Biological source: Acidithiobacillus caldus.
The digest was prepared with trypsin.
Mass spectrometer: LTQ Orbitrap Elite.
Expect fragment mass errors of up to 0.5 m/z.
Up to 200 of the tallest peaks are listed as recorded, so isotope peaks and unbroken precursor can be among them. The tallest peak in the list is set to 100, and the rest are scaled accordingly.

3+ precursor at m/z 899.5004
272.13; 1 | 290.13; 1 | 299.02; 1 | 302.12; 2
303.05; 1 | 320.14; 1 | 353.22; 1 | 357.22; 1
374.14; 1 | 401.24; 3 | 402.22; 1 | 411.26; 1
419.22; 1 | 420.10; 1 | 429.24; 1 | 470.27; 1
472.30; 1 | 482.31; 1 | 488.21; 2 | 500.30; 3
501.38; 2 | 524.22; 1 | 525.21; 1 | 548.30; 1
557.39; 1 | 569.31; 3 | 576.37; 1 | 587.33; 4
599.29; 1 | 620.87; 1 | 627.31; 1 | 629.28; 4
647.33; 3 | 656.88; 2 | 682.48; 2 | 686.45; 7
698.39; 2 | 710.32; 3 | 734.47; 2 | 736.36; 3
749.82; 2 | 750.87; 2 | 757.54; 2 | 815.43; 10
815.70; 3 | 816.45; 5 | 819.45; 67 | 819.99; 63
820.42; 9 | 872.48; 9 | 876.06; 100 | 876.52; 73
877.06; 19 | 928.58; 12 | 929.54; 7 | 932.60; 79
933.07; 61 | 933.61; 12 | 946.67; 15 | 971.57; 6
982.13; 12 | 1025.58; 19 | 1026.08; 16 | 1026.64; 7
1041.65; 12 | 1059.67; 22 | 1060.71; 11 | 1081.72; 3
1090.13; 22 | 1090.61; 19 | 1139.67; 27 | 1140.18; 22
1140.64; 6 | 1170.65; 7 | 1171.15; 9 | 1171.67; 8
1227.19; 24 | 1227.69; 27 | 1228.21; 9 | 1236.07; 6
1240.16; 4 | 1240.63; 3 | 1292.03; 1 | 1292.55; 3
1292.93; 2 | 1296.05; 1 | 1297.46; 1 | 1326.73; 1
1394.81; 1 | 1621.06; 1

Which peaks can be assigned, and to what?
mz,ion
876.06,y16++ or y24+++
932.60,y17++
819.45,y15++
1139.67,y21++ or y11-NH3
1227.19,b23++
1059.67,b10
1090.13,y20++
1025.58,y19++
946.67,b9
928.58,b9-H2O
982.13,y18++
1041.65,b10-H2O
1060.71,b10 iso1
815.43,b8-H2O
872.48,y8
1170.65,b22++
929.54,b9-H2O iso1
971.57,y9
1240.16,y23++
629.28,b6-H2O
500.30,b5-H2O
647.33,b6
401.24,b4-H2O
734.47,b7
302.12,b3-H2O
501.38,b5-H2O iso1
402.22,b4-H2O iso1

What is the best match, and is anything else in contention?
AFTVVESVLIPLDRANVDTDAIIPK [near certain, 99%]

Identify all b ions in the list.
b6, b7, b9, b10, b22 and b23.